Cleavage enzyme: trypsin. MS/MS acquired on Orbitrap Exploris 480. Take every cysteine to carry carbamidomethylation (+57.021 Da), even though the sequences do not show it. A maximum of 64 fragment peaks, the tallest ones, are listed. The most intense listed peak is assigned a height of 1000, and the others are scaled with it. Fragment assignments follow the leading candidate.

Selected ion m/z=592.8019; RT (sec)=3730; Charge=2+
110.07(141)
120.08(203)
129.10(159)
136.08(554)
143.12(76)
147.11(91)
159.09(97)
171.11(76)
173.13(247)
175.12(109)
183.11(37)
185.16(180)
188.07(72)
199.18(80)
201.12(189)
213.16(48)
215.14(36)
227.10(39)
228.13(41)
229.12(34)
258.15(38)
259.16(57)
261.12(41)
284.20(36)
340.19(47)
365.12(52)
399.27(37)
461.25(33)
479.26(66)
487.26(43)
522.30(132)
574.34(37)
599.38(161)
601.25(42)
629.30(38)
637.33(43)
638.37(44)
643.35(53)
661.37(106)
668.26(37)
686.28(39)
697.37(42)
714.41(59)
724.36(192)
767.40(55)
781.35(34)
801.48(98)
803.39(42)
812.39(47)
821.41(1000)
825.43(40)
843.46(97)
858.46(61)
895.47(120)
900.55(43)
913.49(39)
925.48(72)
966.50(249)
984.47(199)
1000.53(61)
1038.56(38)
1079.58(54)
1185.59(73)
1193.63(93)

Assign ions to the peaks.
175.12	y1
522.30	y4
637.33	y5
724.36	y6
821.41	y7
984.47	y8
201.12	b2
183.11	b2-H2O
173.13	a2
261.12	internal YP
120.08	imm F
136.08	imm Y

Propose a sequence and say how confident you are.
SLYPSDFLSR - 99%
Likely co-fragmented peptide: KGAGFLSISAQDPELLK, charge 3, m/z 592.00; its peaks: y1 147.11, b5 461.25, y5 599.38, b7 661.37, y6 714.41, y8 913.49, y9 1000.53